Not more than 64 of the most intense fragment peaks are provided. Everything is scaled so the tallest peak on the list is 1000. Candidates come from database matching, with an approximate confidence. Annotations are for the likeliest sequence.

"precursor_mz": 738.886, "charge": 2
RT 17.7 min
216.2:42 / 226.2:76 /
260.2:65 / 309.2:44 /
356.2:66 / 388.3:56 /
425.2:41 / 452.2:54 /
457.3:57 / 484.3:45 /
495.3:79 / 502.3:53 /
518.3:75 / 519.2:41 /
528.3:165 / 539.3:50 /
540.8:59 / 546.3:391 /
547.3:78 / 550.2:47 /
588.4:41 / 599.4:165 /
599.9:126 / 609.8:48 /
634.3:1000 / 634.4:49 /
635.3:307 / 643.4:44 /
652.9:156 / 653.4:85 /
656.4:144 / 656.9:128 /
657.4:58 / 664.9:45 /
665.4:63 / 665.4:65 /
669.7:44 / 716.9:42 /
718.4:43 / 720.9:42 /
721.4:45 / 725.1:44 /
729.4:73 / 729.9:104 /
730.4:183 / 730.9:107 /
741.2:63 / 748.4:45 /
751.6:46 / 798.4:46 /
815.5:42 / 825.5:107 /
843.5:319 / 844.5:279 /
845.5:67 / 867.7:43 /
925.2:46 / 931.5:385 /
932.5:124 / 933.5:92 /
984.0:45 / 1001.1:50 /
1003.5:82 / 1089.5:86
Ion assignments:
634.3 y5
931.5 y8 +PSI
1089.5 y10 +SA
652.9 y12^2 +SK
260.2 b3 +TAS
388.3 b4 +K
546.3 b6 +SA
643.4 b7 +P
843.5 b9 +SI
599.4 b12^2 +PKE
656.4 b13^2 +N
729.4 y6-H2O
457.3 b5-H2O
528.3 b6-H2O
825.5 b9-H2O
518.3 a6
815.5 a9
729.9 parent-H2O^2
547.3 b6 13C
932.5 y8 13C
Possible sequences:
1. TASKSAPSIPKENF: 99%
Modified residues: none; Theoretical neutral mass: 1475.7620 Da; Protein match: Malate dehydrogenase, cytoplasmic (MDH1, P40925); Taxon: Homo sapiens

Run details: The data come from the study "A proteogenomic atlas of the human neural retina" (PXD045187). The specimen is from Homo sapiens. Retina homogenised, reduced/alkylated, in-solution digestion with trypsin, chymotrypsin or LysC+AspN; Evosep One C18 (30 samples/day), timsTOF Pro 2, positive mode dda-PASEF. Recorded for this sample: material: neural retina; clinical group: healthy (no visual impairment). Proteolytic enzyme: chymotrypsin. Acquired on timsTOF Pro 2. Low-resolution MS/MS; allow 0.5 m/z on fragment masses.